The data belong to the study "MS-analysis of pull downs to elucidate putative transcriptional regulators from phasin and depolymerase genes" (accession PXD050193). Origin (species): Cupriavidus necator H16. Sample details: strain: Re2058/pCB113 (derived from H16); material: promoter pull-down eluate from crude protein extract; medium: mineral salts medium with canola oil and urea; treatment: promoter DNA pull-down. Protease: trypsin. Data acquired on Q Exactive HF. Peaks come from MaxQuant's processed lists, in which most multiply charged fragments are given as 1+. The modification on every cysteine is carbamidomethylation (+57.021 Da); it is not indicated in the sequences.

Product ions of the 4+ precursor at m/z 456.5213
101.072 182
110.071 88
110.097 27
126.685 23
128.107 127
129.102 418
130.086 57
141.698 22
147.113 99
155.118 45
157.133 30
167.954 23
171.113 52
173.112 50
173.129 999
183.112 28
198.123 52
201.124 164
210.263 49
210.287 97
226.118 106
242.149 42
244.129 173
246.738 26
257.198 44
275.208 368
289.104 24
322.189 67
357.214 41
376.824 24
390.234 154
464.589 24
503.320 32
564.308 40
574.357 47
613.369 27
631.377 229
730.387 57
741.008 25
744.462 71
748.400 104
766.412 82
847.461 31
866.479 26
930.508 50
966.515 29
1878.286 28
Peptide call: TVLAHLETTIIGALN(+0.98)KK, near certain
Error: -0.2 ppm; Cleavages seen: 8 of 16; Protein's organism: Cupriavidus necator; Observed mass: 1822.056 Da
Assigned peaks: 173.129 = a2, 129.102 = y1-H2O, 275.208 = y2, 631.377 = y6, 244.129 = internal N(+0.98)K, 201.124 = b2, 390.234 = y3, 147.113 = y1, 110.071 = imm(H), 744.462 = y7, 322.189 = internal LAH, 130.086 = y1-NH3, 171.113 = internal IG, 574.357 = y5, 257.198 = y2-H2O, 242.149 = internal IGA, 357.214 = internal LN(+0.98)K, 503.320 = y4, 847.461 = b8-H2O, 183.112 = b2-H2O